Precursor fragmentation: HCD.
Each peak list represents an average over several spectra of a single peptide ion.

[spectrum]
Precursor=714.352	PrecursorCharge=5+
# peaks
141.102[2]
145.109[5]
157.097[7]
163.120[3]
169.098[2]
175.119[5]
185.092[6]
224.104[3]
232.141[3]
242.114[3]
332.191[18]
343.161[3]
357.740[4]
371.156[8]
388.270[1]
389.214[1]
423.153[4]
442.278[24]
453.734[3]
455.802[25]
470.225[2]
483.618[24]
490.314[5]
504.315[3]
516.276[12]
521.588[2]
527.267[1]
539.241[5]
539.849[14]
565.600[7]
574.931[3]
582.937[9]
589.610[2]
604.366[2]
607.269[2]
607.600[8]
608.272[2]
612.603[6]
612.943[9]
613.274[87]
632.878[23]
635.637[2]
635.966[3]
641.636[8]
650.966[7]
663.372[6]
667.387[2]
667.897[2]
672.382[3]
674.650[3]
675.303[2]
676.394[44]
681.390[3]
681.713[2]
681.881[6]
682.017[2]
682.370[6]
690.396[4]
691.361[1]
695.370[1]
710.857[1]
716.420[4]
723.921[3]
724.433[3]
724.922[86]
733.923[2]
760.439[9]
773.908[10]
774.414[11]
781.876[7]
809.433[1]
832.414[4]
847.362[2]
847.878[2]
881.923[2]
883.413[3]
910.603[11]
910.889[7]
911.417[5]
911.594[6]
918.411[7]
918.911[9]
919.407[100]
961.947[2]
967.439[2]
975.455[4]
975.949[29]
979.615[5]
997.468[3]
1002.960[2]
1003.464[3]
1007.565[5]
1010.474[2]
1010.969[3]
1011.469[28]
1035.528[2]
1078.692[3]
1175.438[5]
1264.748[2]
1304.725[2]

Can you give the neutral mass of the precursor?
3566.724 Da [(m/z − 1.00728) × 5].

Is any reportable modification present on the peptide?
Yes, the peptide has an iTRAQ 4-plex tag on the N-terminus, an iTRAQ 4-plex tag on K2, carbamidomethylation on C11, phosphorylation on S20 and an iTRAQ 4-plex tag on K23.

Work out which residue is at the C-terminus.
Arginine, i.e. R.

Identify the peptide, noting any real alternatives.
(+144.10)-MK(+144.10)DNEEREQNC(+57.02)DLAPSGEVS(+79.97)PVK(+144.10)PLGR
Confidence in the match: 0.99
Other contenders: none found

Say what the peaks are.
- y1 +R, 175.119
- y2 +G, 232.141
- y4 +PL, 442.278
- y5²⁺ +K(+144.10), 357.740
- y7 +PV, 910.603
- y7²⁺, 455.802
- y13²⁺, 773.908
- y13³⁺, 516.276
- y14²⁺ +A, 809.433
- b3 +(+144.10)-MK(+144.10)D, 663.372
- b3²⁺, 332.191
- b4²⁺ +N, 389.214
- b5²⁺ +E, 453.734
- b10²⁺, 781.876
- b10³⁺, 521.588
- b11³⁺ +C(+57.02), 574.931
- b12²⁺ +D, 919.407
- b12³⁺, 613.274
- b13²⁺ +L, 975.949
- b13³⁺, 650.966
- b14²⁺ +A, 1011.469
- b14³⁺, 674.650
- y8-H3PO4, 979.615
- y8-H3PO4²⁺, 490.314
- y9-H3PO4, 1078.692
- y9-H3PO4²⁺, 539.849
- y10-H3PO4²⁺, 604.366
- y11-H3PO4, 1264.748
- y11-H3PO4²⁺, 632.878
- y12-H3PO4²⁺, 676.394
- y13-H3PO4²⁺, 724.922
- y14-H3PO4²⁺, 760.439
- b12-NH3²⁺, 910.889
- b13-NH3²⁺, 967.439
- b14-NH3²⁺, 1002.960
- int AP-CO, 141.102
- int PS-CO, 157.097
- int AP, 169.098
- int PS, 185.092
- int PSG-H2O, 224.104
- int PSG, 242.114
- int PSGE, 371.156
- int PSGEV, 470.225
- tag ion, 145.109
- y13²⁺+i, 774.414
- y7+i, 911.594
- b14-NH3²⁺+i, 1003.464

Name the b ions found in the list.
b3, b4, b5, b10, b11, b12, b13 and b14.

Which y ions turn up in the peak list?
y1, y2, y4, y5, y7, y13 and y14.